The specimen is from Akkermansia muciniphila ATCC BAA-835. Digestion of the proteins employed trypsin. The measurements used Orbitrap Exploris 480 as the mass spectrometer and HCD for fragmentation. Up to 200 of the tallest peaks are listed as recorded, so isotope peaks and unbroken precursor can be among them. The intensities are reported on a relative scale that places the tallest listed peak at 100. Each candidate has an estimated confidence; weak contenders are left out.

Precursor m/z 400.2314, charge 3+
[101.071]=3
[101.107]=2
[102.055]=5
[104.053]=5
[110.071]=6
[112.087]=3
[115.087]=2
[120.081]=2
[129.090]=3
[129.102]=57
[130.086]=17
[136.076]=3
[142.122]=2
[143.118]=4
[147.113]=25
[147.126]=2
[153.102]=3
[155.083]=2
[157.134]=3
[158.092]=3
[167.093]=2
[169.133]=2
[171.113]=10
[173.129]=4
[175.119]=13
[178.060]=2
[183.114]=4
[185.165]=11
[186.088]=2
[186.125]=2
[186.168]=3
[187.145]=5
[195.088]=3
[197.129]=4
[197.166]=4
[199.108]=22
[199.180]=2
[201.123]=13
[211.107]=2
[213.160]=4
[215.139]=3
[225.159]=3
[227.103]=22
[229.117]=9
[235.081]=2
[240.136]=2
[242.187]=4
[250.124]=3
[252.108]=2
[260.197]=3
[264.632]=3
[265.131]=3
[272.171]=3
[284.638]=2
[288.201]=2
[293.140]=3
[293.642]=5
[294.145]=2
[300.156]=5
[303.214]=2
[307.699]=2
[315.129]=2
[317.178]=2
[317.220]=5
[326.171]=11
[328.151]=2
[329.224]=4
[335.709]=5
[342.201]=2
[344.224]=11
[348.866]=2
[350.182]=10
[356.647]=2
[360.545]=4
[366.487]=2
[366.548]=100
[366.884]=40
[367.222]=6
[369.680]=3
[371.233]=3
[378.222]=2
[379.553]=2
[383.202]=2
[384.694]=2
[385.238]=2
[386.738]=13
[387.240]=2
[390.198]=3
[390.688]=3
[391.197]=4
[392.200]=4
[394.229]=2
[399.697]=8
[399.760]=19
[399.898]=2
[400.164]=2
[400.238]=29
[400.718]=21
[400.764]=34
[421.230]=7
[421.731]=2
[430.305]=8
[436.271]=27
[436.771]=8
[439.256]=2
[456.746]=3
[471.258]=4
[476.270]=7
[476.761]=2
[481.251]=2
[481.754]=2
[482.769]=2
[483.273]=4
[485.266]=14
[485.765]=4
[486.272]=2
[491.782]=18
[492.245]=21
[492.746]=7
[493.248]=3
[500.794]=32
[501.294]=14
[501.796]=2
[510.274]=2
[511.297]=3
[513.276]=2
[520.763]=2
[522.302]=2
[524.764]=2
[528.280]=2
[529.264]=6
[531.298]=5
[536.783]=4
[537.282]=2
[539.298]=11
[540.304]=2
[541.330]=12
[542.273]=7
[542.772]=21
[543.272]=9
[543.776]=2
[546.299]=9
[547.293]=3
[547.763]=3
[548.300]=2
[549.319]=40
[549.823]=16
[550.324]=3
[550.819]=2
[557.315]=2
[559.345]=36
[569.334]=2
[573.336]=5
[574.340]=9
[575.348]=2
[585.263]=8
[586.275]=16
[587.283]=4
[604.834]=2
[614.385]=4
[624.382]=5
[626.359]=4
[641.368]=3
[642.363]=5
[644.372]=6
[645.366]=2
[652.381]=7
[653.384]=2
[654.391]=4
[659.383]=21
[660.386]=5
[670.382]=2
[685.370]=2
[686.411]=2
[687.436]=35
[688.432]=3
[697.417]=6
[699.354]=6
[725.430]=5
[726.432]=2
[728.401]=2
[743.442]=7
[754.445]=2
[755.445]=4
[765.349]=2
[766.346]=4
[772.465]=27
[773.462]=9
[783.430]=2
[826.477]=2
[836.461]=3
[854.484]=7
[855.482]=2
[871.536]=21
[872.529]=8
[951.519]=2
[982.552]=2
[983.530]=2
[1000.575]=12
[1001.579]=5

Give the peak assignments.
| m/z | ion |
|---|---|
| 147.113 | y1 +K |
| 390.198 | y3 +NE |
| 546.299 | y4 +R |
| 659.383 | y5 +I |
| 772.465 | y6 +I |
| 386.738 | y6²⁺ |
| 871.536 | y7 +V |
| 436.271 | y7²⁺ |
| 1000.575 | y8 +E |
| 500.794 | y8²⁺ |
| 549.319 | y9²⁺ +P |
| 366.548 | y9³⁺ |
| 199.108 | b2 +TP |
| 328.151 | b3 +E |
| 129.102 | y1-H2O |
| 130.086 | y1-NH3 |
| 641.368 | y5-H2O |
| 642.363 | y5-NH3 |
| 755.445 | y6-NH3 |
| 378.222 | y6-NH3²⁺ |
| 171.113 | a2 |
| 300.156 | a3 |
| 394.229 | p-H2O³⁺ |
| 326.171 | int(PEV) |
| 342.201 | int(EVI) |
| 439.256 | int(PEVI) |
| 513.276 | int(IRNE) |
| 101.107 | Imm-K |
| 102.055 | Imm-E |
| 112.087 | Imm-R-NH3 |
| 366.884 | y9³⁺ 13C |
| 367.222 | y9³⁺ 13C2 |
| 387.240 | y6²⁺ 13C |
| 436.771 | y7²⁺ 13C |
| 501.294 | y8²⁺ 13C |
| 501.796 | y8²⁺ 13C2 |
| 549.823 | y9²⁺ 13C |
| 550.324 | y9²⁺ 13C2 |
| 660.386 | y5 13C |
| 773.462 | y6 13C |
| 1001.579 | y8 13C |

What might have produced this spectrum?
TPEVIIRNEK
Assignment confidence: very strong, 99%
Next best: none close
Probable second peptide in the scan: LKELGLK (2+), giving b2 242.187, y2 260.197, y3 317.220, y4 430.305, y5 559.345, y6 687.436